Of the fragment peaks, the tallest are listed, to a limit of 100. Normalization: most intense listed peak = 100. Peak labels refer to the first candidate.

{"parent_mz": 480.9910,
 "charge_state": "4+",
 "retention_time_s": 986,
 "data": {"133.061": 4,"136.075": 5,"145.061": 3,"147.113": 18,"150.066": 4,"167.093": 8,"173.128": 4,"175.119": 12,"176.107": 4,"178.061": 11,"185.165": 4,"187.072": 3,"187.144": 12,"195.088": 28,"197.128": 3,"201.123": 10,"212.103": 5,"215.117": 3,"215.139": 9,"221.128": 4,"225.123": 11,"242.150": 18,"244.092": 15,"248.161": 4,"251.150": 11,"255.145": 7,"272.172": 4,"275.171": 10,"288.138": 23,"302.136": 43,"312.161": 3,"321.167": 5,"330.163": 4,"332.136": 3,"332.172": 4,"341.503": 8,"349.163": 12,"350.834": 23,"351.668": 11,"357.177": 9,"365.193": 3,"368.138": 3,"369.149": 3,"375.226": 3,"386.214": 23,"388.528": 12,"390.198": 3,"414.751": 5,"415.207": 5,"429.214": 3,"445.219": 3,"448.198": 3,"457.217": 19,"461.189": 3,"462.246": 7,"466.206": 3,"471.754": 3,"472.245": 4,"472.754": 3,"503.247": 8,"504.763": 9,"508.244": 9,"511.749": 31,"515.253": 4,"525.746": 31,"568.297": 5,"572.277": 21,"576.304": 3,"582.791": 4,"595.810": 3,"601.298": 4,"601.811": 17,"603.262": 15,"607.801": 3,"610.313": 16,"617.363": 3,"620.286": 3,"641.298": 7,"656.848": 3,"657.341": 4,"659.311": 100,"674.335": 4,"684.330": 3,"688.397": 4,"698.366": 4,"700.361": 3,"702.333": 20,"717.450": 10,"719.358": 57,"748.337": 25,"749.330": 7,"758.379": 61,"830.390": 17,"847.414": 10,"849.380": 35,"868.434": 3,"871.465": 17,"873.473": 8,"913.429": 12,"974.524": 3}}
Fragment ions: 175.12 (y1 +R) | 272.17 (y2 +P) | 386.21 (y4 +GG) | 515.25 (y5 +E) | 572.28 (y6 +G) | 659.31 (y7 +S) | 330.16 (y7++) | 758.38 (y8 +V) | 871.47 (y9 +L) | 504.76 (y10++ +H) | 610.31 (y12++ +PN) | 195.09 (b2 +GH) | 369.15 (b4 +SS) | 466.21 (b5 +P) | 603.26 (b6 +H) | 302.14 (b6++) | 702.33 (b7 +V) | 351.67 (b7++) | 913.43 (b9 +PN) | 457.22 (b9++) | 525.75 (b10++ +H) | 350.83 (b10+++) | 388.53 (b11+++ +L) | 255.15 (y2-NH3) | 312.16 (y3-NH3) | 641.30 (y7-H2O) | 448.20 (b5-H2O) | 684.33 (b7-H2O) | 167.09 (a2) | 674.34 (a7) | 145.06 (int. SG) | 187.07 (int. GE) | 197.13 (int. VP) | 212.10 (int. PN) | 244.09 (int. GEG) | 251.15 (int. HL) | 349.16 (int. PNH) | 365.19 (int. NHL) | 462.25 (int. PNHL)
Match: GHSSPHVPNHLVSGEGGPR
Confidence in the match: 0.99
Close rivals: none found
Mods: none
Monoisotopic mass: 1919.9351 Da
Precursor mass error: -0.1 ppm
Share of listed intensity explained: 54%
Bonds covered: 14 of 18
Observed mass: 1919.935 Da

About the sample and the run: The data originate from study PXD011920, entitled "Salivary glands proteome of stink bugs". Experimental condition: material: salivary glands (mature females); extract: soluble protein, trypsin digest. Digestion of the proteins employed trypsin. For these measurements the instrument was Q Exactive Plus.